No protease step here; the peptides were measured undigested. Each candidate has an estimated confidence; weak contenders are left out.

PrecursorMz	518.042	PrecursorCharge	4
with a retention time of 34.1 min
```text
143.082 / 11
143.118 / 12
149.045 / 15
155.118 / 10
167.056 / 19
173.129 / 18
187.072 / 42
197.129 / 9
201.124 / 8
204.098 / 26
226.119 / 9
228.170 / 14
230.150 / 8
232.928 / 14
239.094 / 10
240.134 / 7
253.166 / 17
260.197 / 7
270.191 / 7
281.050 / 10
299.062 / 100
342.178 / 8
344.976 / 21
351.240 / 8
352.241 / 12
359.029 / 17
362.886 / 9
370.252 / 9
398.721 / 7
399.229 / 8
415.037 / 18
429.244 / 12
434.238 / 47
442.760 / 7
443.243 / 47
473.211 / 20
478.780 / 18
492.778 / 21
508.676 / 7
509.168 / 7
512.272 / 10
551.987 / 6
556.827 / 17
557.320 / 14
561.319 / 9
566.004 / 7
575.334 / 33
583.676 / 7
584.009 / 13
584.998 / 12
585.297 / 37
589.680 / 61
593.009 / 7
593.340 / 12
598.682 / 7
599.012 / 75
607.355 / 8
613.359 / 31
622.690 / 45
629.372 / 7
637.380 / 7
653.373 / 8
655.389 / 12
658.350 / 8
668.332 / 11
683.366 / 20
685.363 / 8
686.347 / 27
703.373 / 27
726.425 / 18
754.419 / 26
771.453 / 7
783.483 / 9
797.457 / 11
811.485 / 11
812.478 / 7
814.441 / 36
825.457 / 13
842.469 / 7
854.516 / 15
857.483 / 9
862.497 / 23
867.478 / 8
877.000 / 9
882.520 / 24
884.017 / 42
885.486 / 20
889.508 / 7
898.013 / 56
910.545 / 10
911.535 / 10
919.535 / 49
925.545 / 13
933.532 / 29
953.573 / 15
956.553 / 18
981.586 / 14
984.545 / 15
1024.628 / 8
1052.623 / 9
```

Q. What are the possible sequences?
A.
  LREGETKAVKTVRTPGAAAN	firm, 99%

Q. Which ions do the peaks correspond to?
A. 204.098 = y2 +AN, 270.191 = b2 +LR, 585.297 = b5 +EGE, 686.347 = b6 +T, 814.441 = b7 +K, 885.486 = b8 +A, 443.243 = b8++, 984.545 = b9 +V, 492.778 = b9++, 556.827 = b10++ +K, 607.355 = b11++ +T, 862.497 = b16++, 575.334 = b16+++, 898.013 = b17++ +A, 599.012 = b17+++, 933.532 = b18++ +A, 622.690 = b18+++, 187.072 = y2-NH3, 253.166 = b2-NH3, 668.332 = b6-H2O, 398.721 = b7-H2O++, 867.478 = b8-H2O, 434.238 = b8-H2O++, 726.425 = b13-NH3++, 889.508 = b17-NH3++, 658.350 = a6, 857.483 = a8, 956.553 = a9, 226.119 = PGA internal

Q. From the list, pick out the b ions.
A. b2, b5, b6, b7, b8, b9, b10, b11, b16, b17 and b18.

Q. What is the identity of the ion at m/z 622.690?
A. At m/z 622.690: b18+++, corresponding to the first 18 residues (LREGETKAVKTVRTPGAA), charge 3+.

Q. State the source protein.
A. Alpha-1B-glycoprotein (A1BG, P04217), residues 435 to 454.

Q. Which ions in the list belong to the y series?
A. y2.